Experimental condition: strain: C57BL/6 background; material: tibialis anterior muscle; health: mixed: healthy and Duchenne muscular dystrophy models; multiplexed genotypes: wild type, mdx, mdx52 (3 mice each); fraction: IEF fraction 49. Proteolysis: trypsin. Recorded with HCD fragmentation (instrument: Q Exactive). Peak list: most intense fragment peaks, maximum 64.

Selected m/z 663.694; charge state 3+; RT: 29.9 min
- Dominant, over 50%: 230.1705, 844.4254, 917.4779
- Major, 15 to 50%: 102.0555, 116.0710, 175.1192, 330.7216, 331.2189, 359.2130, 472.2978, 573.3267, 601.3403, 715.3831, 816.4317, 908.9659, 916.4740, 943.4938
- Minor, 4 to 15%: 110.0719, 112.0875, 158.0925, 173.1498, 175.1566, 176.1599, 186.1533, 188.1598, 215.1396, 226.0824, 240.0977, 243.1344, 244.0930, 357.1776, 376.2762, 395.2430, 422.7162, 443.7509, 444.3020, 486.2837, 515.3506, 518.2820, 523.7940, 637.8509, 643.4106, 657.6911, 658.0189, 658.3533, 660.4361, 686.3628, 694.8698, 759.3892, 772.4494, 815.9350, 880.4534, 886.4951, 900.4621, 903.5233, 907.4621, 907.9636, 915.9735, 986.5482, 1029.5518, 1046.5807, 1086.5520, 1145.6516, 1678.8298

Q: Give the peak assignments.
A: y1 +R = 175.1192, y3 +QK(tmt) = 660.4361, y3(2+) = 330.7216, y4(2+) +E = 395.2430, y5 +N = 903.5233, y6 +E(me) = 1046.5807, y6(2+) = 523.7940, y7 +V = 1145.6516, y7(2+) = 573.3267, y8(2+) +E = 637.8509, y9(2+) +N = 694.8698, y10(2+) +E = 759.3892, y11(2+) +L = 815.9350, b1 +(tmt)-E = 359.2130, b2 +L = 472.2978, b3 +E = 601.3403, b4 +N = 715.3831, b5 +E = 844.4254, b6 +V = 943.4938, b7 +E(me) = 1086.5520, y1-17 = 158.0925, y2-17 = 515.3506, y3-17 = 643.4106, y4-17 = 772.4494, y5-17 = 886.4951, y5-17(2+) = 443.7509, y6-17 = 1029.5518, y9-17(2+) = 686.3628, a1 = 331.2189, a2 = 444.3020, a5 = 816.4317, prec-18(3+) = 657.6911, prec-17(3+) = 658.0189, int LE-28 = 215.1396, int EN-18 = 226.0824, int LE = 243.1344, int EN = 244.0930, int LEN = 357.1776, Imm-E = 102.0555, Imm-R-17 = 112.0875, intact tag = 230.1705, prec-17(3+) iso1 = 658.3533

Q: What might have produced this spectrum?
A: (tmt)-ELENEVE(me)NEQK(tmt)R
Reliability: 0.90

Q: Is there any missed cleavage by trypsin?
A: n = 1; after K11.

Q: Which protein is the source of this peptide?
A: Myosin-4 (Myh4, Q5SX39), residues 1825 to 1836; number of other genes with the same peptide: 1.

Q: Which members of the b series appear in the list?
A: b1, b2, b3, b4, b5, b6 and b7.